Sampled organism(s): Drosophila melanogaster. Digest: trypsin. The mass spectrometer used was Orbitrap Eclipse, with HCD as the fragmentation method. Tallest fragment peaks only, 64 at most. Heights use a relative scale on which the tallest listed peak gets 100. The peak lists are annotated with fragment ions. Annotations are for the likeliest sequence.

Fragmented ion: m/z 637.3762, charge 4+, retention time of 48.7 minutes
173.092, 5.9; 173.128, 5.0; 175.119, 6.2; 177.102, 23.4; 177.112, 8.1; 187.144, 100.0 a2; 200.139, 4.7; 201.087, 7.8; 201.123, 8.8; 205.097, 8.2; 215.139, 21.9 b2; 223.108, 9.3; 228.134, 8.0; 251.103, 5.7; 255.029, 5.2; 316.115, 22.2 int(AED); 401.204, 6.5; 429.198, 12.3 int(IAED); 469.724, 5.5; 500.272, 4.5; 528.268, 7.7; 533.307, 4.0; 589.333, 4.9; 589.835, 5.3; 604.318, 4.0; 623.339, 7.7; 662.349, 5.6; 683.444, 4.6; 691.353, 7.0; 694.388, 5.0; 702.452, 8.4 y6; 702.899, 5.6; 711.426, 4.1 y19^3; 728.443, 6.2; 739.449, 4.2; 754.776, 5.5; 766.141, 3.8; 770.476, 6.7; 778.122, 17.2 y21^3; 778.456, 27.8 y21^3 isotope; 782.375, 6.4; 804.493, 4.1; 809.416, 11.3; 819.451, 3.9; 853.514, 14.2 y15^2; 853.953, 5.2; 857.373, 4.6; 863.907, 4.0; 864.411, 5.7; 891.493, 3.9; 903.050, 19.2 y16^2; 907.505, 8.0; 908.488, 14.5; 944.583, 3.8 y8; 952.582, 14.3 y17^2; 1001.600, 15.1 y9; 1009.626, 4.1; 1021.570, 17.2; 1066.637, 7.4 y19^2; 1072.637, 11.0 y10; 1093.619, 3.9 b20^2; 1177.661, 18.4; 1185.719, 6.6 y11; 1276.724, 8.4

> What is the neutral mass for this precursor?
In daltons, 2545.476, from (m/z − 1.00728) × 4.

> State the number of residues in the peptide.
23 amino acid residues.

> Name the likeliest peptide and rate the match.
TIAEDLVVTKYKLAGEIVNKTLK 99%